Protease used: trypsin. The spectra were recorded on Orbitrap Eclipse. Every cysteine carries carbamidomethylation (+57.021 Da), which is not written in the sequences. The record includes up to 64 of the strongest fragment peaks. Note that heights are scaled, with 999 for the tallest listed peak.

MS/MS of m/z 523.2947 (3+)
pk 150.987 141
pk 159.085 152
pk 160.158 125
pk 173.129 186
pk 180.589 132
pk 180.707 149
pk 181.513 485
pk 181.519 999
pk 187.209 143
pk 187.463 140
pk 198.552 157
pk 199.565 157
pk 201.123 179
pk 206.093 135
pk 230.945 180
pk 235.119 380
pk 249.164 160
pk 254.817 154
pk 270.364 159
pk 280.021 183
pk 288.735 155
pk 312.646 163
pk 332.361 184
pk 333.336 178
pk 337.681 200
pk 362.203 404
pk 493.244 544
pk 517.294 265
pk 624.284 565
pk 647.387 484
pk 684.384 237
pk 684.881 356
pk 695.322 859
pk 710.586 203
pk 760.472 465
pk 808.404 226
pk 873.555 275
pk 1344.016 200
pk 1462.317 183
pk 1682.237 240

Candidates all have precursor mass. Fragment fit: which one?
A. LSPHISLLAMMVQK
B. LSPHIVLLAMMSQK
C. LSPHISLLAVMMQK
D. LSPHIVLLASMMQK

Choose B, LSPHIVLLAMMSQK.

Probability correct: 99%
Matched peaks: 362.203 (y3), 493.244 (y4), 624.284 (y5), 312.646 (y5++), 695.322 (y6), 808.404 (y7), 684.384 (y12++), 201.123 (b2), 647.387 (b6), 760.472 (b7), 873.555 (b8), 173.129 (a2), 517.294 (p-H2O+++), 235.119 (int. PH), 684.881 (y12++ isotope)